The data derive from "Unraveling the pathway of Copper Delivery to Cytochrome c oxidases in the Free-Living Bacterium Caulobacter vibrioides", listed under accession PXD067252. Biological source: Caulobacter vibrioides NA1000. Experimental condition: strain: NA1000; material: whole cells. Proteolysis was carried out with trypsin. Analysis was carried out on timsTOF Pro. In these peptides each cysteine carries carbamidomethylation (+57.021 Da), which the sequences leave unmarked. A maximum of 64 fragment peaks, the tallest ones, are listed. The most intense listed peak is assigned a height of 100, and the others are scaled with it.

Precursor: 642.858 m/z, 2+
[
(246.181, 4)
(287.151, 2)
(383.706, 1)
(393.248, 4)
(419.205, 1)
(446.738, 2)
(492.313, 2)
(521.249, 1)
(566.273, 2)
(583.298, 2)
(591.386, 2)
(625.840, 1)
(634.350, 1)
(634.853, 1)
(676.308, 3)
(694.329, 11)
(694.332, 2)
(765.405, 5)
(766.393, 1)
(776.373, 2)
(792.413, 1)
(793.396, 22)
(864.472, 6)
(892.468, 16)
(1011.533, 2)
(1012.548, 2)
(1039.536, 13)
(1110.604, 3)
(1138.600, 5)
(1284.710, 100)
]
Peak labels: {"y2 +VK": 246.181, "y3 +F": 393.248, "y4 +V": 492.313, "y5 +V": 591.386, "b3 +FRD": 419.205, "b4 +F": 566.273, "b5 +Q": 694.332, "b6 +V": 793.396, "b7 +V": 892.468, "b7²⁺": 446.738, "b8 +F": 1039.536, "b9 +V": 1138.600, "b2-NH3": 287.151, "b6-NH3": 776.373, "a6": 765.405, "a7": 864.472, "a9": 1110.604, "precursor-NH3²⁺": 634.350, "precursor": 1284.710, "precursor-NH3²⁺ 13C": 634.853}
Putative peptide: FRDFQVVFVK - confident
PTMs: none; Chemical formula: C63H93N15O14; Calculated mass: 1283.7026 Da; Share of listed intensity explained: 88%; Cleavages seen: 7 of 9; Protein: Cobalt-zinc-cadmium resistance protein czcB (CCNA_02472, A0A0H3CAR0); Residues: 358-367; Organism: Caulobacter vibrioides; Neutral mass: 1283.701 Da; Order not shown by the fragments: F1-D3